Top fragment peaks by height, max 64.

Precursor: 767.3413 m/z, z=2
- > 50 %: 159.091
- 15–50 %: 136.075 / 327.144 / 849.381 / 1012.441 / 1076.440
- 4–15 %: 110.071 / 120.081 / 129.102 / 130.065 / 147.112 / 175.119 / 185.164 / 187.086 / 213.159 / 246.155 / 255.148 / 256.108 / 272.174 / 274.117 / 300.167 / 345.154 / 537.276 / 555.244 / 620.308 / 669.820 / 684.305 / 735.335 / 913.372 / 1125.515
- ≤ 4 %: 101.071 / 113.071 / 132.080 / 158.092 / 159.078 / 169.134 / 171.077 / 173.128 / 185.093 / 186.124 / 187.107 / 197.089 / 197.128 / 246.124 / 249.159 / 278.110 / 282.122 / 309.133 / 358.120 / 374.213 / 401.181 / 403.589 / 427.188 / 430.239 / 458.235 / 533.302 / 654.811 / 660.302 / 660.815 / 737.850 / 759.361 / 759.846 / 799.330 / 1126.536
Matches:
1. ASWLYNDM[+15.9949]YQAR | near certain, 99%
Mods: oxidation on M8
Formula: C68H96N18O21S
Theoretical neutral mass: 1532.6718 Da
Mass error: -2.5 ppm
Explained intensity: 74%
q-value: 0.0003
Observed mass: 1532.668 Da
Stretches of unproven order: A1-S2
Peak labels: 159.091 is imm(W); 327.144 is b3-H2O; 1012.441 is y8-CH4SO; 849.381 is y7-CH4SO; 1076.440 is y8; 136.075 is imm(Y); 272.174 is int(WL-CO); 345.154 is b3; 175.119 is y1; 246.155 is y2; 913.372 is y7; 620.308 is y5-CH4SO; 735.335 is b6; 300.167 is int(WL); 274.117 is int(SW); 256.108 is int(SW-H2O); 537.276 is y4; 684.305 is y5; 246.124 is int(SW-CO); 158.092 is y1-NH3; 374.213 is y3; 799.330 is y6; 458.235 is b4; 159.078 is b2; 278.110 is int(YN); 101.071 is imm(Q); 430.239 is a4

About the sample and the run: Digestion was done with trypsin. Note that the instrument was Q Exactive. Multiply charged fragments may be listed at their singly charged m/z, since the data were charge-deconvoluted.